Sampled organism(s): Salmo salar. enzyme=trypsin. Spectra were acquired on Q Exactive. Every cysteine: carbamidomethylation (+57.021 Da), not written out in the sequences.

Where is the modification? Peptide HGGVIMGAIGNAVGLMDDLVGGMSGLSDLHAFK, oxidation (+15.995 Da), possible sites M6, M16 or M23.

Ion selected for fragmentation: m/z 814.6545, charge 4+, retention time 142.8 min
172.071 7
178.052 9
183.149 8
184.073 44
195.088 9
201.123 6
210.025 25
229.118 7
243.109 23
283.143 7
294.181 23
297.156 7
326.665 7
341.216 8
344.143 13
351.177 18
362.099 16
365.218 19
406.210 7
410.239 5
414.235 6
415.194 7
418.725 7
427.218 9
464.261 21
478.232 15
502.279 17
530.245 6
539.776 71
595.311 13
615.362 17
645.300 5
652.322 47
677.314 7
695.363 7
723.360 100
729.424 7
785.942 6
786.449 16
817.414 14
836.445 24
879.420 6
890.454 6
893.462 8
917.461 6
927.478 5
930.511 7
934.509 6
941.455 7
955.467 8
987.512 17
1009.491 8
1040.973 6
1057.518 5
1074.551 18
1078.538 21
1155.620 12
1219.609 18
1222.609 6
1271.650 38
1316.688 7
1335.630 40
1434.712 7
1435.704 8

For y13 at 1335.630 and y14 at 1434.712, M23 gives a match and placement on M16 gives none. The modification must be on M23, not on M6, to fit b12^2 at 539.776, b7 at 652.322 and b8 at 723.360. The modification sits at M23, so the peptide is HGGVIMGAIGNAVGLMDDLVGGM[Oxidation]SGLSDLHAFK.

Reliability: confident, 99%
Labelled peaks: y2 294.181; y3 365.218; y4 502.279; y5 615.362; y7 817.414; y8 930.511; y9 987.512; y10 1074.551; y13 1335.630; y14 1434.712; b2 195.088; b4 351.177; b5 464.261; b6 595.311; b7 652.322; b7^2 326.665; b8 723.360; b9 836.445; b9^2 418.725; b10 893.462; b12 1078.538; b12^2 539.776; y10-17 1057.518; b22-17^2 1009.491; a8 695.363; int. GN 172.071; int. LS 201.123; int. DL 229.118; int. GNA 243.109; int. AVGL 341.216; int. DDL 344.143; int. MDD 362.099; y14 isotope 1435.704